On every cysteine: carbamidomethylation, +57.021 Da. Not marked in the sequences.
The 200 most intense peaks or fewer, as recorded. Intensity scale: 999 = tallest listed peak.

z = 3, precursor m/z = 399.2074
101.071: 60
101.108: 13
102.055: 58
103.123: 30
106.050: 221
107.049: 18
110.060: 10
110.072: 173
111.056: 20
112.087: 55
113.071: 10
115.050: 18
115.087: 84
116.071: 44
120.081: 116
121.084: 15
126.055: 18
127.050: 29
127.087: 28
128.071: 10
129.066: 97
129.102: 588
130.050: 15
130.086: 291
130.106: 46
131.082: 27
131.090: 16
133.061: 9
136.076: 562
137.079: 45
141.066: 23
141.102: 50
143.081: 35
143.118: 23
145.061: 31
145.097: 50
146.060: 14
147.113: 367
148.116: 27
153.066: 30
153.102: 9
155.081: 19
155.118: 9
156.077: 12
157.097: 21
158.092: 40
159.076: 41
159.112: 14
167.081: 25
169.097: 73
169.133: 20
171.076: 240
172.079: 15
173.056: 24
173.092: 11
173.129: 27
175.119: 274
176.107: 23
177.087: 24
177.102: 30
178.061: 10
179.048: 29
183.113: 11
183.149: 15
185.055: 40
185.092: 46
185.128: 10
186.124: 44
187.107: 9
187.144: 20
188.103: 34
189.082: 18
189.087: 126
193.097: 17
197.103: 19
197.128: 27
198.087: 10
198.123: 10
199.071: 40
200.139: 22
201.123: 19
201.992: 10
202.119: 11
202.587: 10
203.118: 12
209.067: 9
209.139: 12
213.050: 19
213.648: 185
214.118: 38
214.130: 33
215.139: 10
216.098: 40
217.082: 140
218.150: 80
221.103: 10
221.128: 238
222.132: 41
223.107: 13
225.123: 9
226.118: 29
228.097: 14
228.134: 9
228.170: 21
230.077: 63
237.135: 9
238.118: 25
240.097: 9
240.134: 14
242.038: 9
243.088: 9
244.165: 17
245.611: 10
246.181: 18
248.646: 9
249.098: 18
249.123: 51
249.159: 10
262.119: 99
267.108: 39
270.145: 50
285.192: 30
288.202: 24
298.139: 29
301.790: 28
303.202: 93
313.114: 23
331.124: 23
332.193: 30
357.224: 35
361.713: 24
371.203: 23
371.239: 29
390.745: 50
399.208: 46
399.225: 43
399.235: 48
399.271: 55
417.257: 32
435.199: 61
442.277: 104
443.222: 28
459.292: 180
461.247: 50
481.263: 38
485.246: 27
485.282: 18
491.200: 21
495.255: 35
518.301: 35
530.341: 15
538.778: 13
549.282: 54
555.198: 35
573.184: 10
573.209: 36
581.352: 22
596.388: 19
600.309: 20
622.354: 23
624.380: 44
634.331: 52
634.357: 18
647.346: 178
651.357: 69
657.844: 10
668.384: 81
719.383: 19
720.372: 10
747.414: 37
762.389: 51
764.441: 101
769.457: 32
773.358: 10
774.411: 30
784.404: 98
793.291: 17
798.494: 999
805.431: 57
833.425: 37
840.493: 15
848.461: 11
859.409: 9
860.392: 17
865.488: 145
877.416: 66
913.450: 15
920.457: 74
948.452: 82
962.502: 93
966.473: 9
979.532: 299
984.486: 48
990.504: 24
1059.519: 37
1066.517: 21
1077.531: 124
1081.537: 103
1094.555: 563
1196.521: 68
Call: TDNTIRYNAK
Estimated probability: 99%
Molecular formula: C50H82N16O18
Theoretical neutral mass: 1194.5993 Da
Explained intensity: 36%
Cleavages seen: 9 of 9
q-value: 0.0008
Observed mass: 1194.600 Da
Stretches of unproven order: none
Interpreted peaks: 101.108 = Imm-K, 112.087 = Imm-R-17, 129.102 = y1-18, 130.086 = y1-17, 130.106 = y1-18+i, 131.090 = y1-17+i, 136.076 = Imm-Y, 137.079 = Imm-Y+i, 147.113 = y1, 148.116 = y1+i, 189.087 = a2, 199.071 = b2-18, 200.139 = y2-18, 201.123 = y2-17, 217.082 = b2, 218.150 = y2, 313.114 = b3-18, 331.124 = b3, 332.193 = y3, 371.239 = internal TIR, 399.208 = precursor^3, 481.263 = y8-18^2, 485.282 = internal NTIR, 495.255 = y4, 538.778 = y9-18^2, 634.331 = y5-17, 651.357 = y5, 747.414 = y6-17, 764.441 = y6, 848.461 = y7-17, 865.488 = y7, 962.502 = y8-17, 979.532 = y8, 1077.531 = y9-17, 1094.555 = y9

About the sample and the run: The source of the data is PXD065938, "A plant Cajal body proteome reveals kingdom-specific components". The sample originates from Nicotiana benthamiana. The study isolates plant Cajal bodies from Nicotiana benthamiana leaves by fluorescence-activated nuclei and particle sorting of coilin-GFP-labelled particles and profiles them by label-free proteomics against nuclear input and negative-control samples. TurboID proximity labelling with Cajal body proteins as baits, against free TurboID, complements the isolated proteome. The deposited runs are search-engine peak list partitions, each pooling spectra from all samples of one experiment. Conditions of this sample: material: leaf; extract: streptavidin-enriched biotinylated proteins; treatment: biotin labelling; method: Q Exactive HF, top7; pooled peak list. The enzyme used for digestion was trypsin. Where isotope peaks gave a fragment's charge, it was converted to its singly charged m/z.